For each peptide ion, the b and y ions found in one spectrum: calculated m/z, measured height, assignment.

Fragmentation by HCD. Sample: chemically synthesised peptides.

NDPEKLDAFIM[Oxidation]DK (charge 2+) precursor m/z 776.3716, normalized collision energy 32
147.113   140 <y1>
230.077   200 <b2>
262.140   200 <y2>
327.130   90 <b3>
409.175   300 <y3>
456.173   50 <b4>
522.259   120 <y4>
548.789   140 <y9 2+>
584.267   20 <b5>
613.310   50 <y10 2+>
661.837   1000 <y11 2+>
669.328   100 <y5>
697.352   70 <b6>
719.350   80 <y12 2+>
740.365   190 <y6>
812.378   70 <b7>
855.392   260 <y7>
883.416   40 <b8>
968.476   290 <y8>
1030.484   70 <b9>
1096.571   140 <y9>
1143.568   50 <b10>
1225.613   50 <y10>
1290.604   20 <b11>
1322.666   90 <y11>
1405.630   10 <b12>

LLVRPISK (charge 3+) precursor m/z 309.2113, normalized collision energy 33
147.113   990 <y1>
227.175   80 <b2>
234.145   1000 <y2>
300.695   40 <y5 2+>
347.229   70 <y3>
350.229   460 <y6 2+>
406.771   260 <y7 2+>
444.282   390 <y4>
579.398   490 <b5>
600.383   570 <y5>
699.451   600 <y6>

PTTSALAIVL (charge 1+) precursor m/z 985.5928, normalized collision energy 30
199.108   70 <b2>
300.155   170 <b3>
387.187   130 <b4>
458.225   440 <b5>
571.309   470 <b6>
642.346   1000 <b7>
755.430   370 <b8>
854.498   70 <b9>

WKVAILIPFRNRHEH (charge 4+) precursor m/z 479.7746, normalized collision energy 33
156.077   250 <y1>
285.119   20 <y2>
315.182   50 <b2>
364.853   70 <y8 3+>
414.250   30 <b3>
422.178   20 <y3>
477.937   20 <y11 3+>
485.287   30 <b4>
498.250   20 <y7 2+>
546.776   1000 <y8 2+>
577.337   30 <y14 3+>
598.371   80 <b5>
603.318   240 <y9 2+>
659.860   390 <y10 2+>
711.455   80 <b6>
716.402   180 <y11 2+>
751.921   260 <y12 2+>
801.455   60 <y13 2+>

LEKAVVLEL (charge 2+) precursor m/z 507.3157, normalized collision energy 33
132.102   510 <y1>
243.134   1000 <b2>
261.145   90 <y2>
320.705   10 <b6 2+>
371.229   60 <b3>
374.229   30 <y3>
377.247   10 <b7 2+>
442.266   140 <b4>
541.334   270 <b5>
640.403   550 <b6>
753.487   250 <b7>
771.497   60 <y7>
882.529   110 <b8>
900.540   20 <y8>

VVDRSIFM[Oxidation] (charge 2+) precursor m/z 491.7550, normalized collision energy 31
166.053   870 <y1>
199.144   190 <b2>
313.122   500 <y2>
442.221   20 <y7 2+>
470.272   50 <b4>
557.304   120 <b5>
669.339   80 <y5>
670.388   530 <b6>
784.366   1000 <y6>
817.457   600 <b7>
883.434   410 <y7>

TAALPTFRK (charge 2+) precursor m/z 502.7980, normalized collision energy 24
173.092   150 <b2>
244.129   550 <b3>
324.695   80 <y5 2+>
357.213   170 <b4>
381.237   70 <y6 2+>
416.756   170 <y7 2+>
452.274   50 <y8 2+>
551.330   20 <y4>
648.383   1000 <y5>
761.467   90 <y6>
832.504   170 <y7>

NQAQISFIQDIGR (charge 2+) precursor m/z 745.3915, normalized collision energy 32
175.119   60 <y1>
232.140   150 <y2>
243.109   800 <b2>
314.146   410 <b3>
345.224   340 <y3>
442.204   210 <b4>
460.251   110 <y4>
555.289   60 <b5>
588.310   180 <y5>
701.394   200 <y6>
848.462   240 <y7>
935.495   1000 <y8>
1048.579   540 <y9>
1176.637   380 <y10>
1247.674   540 <y11>

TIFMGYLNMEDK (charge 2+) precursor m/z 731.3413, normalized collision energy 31
215.139   720 <b2>
262.140   100 <y2>
362.207   250 <b3>
391.182   80 <y3>
522.223   150 <y4>
550.741   30 <y9 2+>
636.266   240 <y5>
749.350   270 <y6>
912.413   140 <y7>
969.435   1000 <y8>
1100.475   420 <y9>
1247.543   730 <y10>